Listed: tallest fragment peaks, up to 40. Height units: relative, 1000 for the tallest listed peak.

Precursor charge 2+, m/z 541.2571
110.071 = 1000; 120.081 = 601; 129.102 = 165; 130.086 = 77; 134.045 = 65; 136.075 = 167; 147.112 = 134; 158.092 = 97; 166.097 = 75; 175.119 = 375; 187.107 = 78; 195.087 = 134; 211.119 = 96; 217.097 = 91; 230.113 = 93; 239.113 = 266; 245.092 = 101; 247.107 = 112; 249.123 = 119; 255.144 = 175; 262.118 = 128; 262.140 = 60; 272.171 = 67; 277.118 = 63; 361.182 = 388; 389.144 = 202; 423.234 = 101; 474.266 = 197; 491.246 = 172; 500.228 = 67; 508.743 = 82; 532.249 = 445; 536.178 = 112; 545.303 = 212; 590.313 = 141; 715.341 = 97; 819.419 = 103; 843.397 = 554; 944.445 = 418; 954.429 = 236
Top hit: HTGAYETFR, probability 0.99
Intensity explained: 56% | Bonds covered: 5 of 8 | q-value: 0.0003 | Measured neutral mass: 1080.500 Da
Labelled peaks: 110.071 [imm. H]; 120.081 [imm. F]; 136.075 [imm. Y]; 158.092 [y1-NH3]; 175.119 [y1]; 211.119 [a2]; 230.113 [int. TGA]; 239.113 [b2]; 249.123 [int. TF]; 423.234 [y3]; 532.249 [parent-H2O++]; 715.341 [y5]; 843.397 [y7]; 944.445 [y8]

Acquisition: enzyme=trypsin. Tandem mass spectra were obtained on Q Exactive HF.